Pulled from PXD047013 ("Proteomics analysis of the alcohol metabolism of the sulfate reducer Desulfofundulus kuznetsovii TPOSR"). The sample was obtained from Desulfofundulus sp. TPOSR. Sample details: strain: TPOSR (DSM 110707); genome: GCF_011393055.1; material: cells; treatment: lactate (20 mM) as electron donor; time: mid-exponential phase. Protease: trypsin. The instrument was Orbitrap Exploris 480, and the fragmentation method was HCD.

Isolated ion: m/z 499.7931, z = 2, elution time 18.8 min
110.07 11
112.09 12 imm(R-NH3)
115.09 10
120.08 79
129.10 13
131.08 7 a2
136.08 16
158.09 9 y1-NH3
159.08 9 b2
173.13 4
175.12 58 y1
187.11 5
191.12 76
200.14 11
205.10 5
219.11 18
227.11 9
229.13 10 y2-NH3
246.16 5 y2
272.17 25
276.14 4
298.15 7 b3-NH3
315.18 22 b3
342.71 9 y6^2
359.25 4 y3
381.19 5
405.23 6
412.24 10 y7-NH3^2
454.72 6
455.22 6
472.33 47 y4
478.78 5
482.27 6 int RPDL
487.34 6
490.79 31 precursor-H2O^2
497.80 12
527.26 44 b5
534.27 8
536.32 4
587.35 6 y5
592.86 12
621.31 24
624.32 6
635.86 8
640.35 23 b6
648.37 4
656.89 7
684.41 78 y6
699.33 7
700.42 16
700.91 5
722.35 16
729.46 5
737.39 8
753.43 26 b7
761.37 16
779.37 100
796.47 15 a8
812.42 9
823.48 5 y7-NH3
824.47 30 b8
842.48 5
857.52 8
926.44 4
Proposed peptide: ASRPDLLAR
Confidence: 99%
PTMs: none
Formula: C42H75N15O13
Monoisotopic mass: 997.5669 Da
Error: +4.8 ppm
Intensity explained: 44%
Backbone bonds with an ion: 7 of 8
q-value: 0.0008
Protein match: tRNA (guanine-N(1)-)-methyltransferase (trmD, A0A1M6KUN3)
Neutral mass: 997.572 Da
Termini: one end was not made by the enzyme
Order taken from the database: A1-S2